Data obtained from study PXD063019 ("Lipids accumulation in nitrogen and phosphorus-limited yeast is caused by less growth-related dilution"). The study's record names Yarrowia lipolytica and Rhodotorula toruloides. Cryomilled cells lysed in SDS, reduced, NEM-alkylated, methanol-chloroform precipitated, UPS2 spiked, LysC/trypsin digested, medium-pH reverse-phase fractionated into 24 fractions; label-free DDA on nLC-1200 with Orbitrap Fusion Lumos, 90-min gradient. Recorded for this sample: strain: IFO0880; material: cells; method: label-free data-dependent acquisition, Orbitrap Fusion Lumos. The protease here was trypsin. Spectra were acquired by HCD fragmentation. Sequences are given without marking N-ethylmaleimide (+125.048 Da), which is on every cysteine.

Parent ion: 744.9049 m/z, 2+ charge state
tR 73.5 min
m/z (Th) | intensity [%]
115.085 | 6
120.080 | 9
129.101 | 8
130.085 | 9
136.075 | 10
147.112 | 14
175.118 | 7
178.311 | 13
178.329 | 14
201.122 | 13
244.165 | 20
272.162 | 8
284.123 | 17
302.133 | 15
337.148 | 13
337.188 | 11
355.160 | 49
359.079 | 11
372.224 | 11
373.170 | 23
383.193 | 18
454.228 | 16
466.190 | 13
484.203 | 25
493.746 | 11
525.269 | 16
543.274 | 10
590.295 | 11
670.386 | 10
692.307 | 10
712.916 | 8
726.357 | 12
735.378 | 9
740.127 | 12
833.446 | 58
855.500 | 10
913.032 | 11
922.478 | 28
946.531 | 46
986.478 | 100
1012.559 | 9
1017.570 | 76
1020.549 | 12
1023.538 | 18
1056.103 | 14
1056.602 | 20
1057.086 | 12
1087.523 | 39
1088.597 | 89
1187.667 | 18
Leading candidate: EATVAAIYNALGAPK [0.99]
Molecular formula: C67H109N17O21 | Mass error: -2.1 ppm | Explained intensity: 57% | Neutral mass: 1487.795 Da | Peptide ends: one end was not made by the enzyme | Order not fixed by the main ion series: E1-T3, N9-L11, G12-A13
Peak assignments: [(986.48, "b10-H2O+"), (1088.60, "y11+"), (1017.57, "y10+"), (833.45, "y8+"), (946.53, "y9+"), (244.17, "y2+"), (1187.67, "y12+"), (383.19, "b4-H2O+"), (284.12, "b3-H2O+"), (525.27, "b6-H2O+"), (454.23, "b5-H2O+"), (302.13, "b3+"), (147.11, "y1+"), (201.12, "int. TV"), (372.22, "y4+"), (136.08, "Y immonium"), (670.39, "y7+"), (543.27, "b6+"), (130.09, "y1-NH3+"), (272.16, "int. ATV"), (129.10, "y1-H2O+")]